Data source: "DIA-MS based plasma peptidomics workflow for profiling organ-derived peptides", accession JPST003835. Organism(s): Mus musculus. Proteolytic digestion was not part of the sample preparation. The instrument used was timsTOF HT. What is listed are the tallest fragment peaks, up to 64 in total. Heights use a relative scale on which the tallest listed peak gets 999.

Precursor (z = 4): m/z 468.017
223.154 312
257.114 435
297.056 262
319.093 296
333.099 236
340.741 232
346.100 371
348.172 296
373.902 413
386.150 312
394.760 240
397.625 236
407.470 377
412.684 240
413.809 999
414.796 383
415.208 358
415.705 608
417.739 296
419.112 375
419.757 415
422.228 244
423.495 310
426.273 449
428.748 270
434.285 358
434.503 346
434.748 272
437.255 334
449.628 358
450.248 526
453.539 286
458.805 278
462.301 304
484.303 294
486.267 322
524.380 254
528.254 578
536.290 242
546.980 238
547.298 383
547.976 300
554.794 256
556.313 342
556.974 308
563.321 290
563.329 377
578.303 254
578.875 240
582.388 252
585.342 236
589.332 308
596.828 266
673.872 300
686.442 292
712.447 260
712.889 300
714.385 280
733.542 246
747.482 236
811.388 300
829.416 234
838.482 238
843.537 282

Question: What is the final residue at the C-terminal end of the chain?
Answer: A = alanine.

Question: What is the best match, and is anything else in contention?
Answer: KNKDVEDPEKIKELIA
Match probability: 99%
Next best: n/a

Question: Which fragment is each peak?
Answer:
b7^2+: 415.208
b4: 486.267
b9^2+: 528.254
b14^3+: 556.313
b5: 585.342
y6: 686.442
b12^2+: 712.889
b6: 714.385
b7-18: 811.388
b7: 829.416